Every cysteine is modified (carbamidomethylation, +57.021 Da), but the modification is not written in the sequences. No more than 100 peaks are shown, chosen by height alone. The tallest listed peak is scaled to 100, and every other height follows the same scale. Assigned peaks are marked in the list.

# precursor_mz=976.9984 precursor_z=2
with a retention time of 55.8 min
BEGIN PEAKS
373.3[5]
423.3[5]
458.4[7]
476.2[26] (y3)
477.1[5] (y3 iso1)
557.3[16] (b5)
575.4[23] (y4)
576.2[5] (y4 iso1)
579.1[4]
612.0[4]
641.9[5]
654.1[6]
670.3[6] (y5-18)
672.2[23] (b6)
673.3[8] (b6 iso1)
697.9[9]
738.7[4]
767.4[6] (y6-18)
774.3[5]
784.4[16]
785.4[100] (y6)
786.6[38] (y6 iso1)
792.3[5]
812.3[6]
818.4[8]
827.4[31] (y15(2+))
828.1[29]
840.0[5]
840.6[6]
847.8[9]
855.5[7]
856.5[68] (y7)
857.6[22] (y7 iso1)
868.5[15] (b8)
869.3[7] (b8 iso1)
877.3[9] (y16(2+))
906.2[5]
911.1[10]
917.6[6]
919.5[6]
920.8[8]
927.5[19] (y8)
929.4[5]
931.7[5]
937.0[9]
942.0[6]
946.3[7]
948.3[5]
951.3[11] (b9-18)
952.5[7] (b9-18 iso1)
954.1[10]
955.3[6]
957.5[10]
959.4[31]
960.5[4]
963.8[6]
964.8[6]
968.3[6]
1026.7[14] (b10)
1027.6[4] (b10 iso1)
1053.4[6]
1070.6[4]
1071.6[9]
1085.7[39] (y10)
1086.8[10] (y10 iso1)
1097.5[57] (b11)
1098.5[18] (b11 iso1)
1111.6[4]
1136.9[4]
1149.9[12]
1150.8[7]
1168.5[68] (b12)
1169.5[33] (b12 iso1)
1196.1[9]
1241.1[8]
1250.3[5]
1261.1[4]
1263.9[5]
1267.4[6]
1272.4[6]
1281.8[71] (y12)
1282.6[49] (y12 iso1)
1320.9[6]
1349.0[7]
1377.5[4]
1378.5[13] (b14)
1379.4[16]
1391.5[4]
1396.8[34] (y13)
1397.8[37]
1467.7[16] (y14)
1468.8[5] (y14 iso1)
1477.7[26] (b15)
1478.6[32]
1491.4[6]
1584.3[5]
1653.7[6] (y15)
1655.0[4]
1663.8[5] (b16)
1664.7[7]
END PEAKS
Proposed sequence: EAVWADPVTGAAPIVWN[+0.9840]R (very strong, 98%)
PTMs: deamidation on N17; Calculated mass: 1951.9792 Da; Precursor mass error: +1.6 ppm; Explained intensity: 64%; Cleavages seen: 12 of 17; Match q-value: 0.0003; Neutral mass: 1951.982 Da; Order not shown by the fragments: E1-A2, P7-V8, T9-G10, P13-I14, N17-R18

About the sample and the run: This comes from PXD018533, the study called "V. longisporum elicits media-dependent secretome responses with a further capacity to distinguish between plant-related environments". The specimen is from Verticillium longisporum. The sample: strain: Vl43; material: culture supernatant (exoproteome); medium: simulated xylem medium; time: 4 days in test medium after 4 days pre-culture. The peptides come from proteins digested with trypsin. MS2 spectra: CID, acquired on LTQ Orbitrap Velos. Fragment m/z values are accurate only to about 0.5.